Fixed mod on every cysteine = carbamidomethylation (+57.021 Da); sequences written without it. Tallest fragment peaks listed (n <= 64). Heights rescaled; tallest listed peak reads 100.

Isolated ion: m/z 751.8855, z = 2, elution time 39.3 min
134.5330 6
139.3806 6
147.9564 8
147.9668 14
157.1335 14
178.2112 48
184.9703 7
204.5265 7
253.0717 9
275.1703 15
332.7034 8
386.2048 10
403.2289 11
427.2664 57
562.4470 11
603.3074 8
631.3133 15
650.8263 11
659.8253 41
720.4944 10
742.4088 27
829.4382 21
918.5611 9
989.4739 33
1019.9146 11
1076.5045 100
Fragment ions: y2 (275.1703), y3 (403.2289), y6 (742.4088), y7 (829.4382), y8 (989.4739), y9 (1076.5045), y10²⁺ (659.8253), b3 (427.2664), y3-NH3 (386.2048), y10-H2O²⁺ (650.8263), a2 (157.1335)
Sequences that fit:
- ALK(gg)SCSPELQQK: firm
Elemental formula: C62H107N19O22S
Mass error: +0.4 ppm
Matched intensity: 66%
Bond coverage: 7 of 11
Source protein: Carbonyl reductase [NADPH] 1 (CBR1, P16152)
Location: 146-157
Neutral mass: 1501.756 Da
Residues the ladder does not order: A1-L2, P7-L9, Q11-K12

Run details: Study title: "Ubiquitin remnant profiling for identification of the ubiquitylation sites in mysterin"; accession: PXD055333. Origin (species): Homo sapiens. Recorded for this sample: strain: HEK293T; material: cells; genotype: mysterin RZ finger mutant (H4509A) overexpression; extract: K-ε-GG ubiquitin remnant peptide enrichment. The sample was digested using trypsin. Spectra were recorded on Orbitrap Fusion Lumos using HCD fragmentation.